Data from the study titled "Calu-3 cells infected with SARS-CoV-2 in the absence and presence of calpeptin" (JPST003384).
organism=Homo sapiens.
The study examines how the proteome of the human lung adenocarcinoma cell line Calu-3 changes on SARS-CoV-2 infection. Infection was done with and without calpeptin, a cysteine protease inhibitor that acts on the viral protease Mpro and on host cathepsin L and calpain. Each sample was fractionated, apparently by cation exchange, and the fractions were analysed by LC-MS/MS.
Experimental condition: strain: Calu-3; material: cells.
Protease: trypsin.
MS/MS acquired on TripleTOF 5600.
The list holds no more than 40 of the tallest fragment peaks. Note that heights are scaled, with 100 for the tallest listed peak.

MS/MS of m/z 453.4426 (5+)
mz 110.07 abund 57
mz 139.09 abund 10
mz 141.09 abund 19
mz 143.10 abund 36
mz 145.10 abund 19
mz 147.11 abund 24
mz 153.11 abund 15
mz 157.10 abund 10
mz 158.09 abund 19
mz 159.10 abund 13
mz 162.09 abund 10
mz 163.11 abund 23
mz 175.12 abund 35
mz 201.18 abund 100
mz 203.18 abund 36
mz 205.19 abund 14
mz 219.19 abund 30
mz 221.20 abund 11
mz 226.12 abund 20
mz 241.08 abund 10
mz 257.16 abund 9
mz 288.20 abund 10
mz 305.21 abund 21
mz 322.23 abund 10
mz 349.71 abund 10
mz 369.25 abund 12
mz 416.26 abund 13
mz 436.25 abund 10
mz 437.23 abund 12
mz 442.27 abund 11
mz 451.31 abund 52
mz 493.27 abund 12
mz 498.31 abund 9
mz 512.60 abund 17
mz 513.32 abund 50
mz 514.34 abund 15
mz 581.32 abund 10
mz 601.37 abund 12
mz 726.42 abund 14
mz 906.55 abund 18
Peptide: (+304.21)-K(+304.21)EESHSNDQSPQIR
Estimated confidence: fairly confident
Molecular formula: C80[13C]14H155N29[15N]2O33
Calculated monoisotopic mass: 2262.1814 Da
Explained intensity: 26%
Bond coverage: 6 of 13
Protein match: Echinoderm microtubule-associated protein-like 4 (EML4, Q9HC35)
Position in protein: 129-142
Residues the ladder does not order: E2-S6, N7-D8, Q9-S10, Q12-I13
Fragment ions:
110.07 immonium H
158.09 y1-NH3
175.12 y1
257.16 y4^2+
369.25 b1^2+
416.26 y3
436.25 b6^3+
512.60 b8^3+
513.32 y4